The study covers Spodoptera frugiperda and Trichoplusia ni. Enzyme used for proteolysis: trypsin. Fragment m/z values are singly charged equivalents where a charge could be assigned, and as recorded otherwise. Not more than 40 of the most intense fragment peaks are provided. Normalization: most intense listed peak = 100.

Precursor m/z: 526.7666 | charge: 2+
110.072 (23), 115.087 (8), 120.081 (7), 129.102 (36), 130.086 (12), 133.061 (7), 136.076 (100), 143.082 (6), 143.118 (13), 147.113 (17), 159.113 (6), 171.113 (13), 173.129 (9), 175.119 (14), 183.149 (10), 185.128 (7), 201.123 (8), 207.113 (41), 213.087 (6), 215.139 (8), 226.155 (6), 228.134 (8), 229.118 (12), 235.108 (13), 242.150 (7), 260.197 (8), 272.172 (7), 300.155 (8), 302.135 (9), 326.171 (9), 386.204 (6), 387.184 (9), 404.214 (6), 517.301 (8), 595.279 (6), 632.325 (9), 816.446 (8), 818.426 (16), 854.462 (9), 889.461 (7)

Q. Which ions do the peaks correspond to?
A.
  147.11 y1
  404.21 y3
  517.30 y4
  632.33 y5
  818.43 y7
  889.46 y8
  235.11 b2
  129.10 y1-H2O
  130.09 y1-NH3
  386.20 y3-H2O
  387.18 y3-NH3
  207.11 a2
  201.12 DI-CO internal
  229.12 DI internal
  242.15 IQ internal
  302.14 SVD internal
  136.08 immonium Y

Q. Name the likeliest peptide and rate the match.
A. YASVDIQEK (prob. 99%)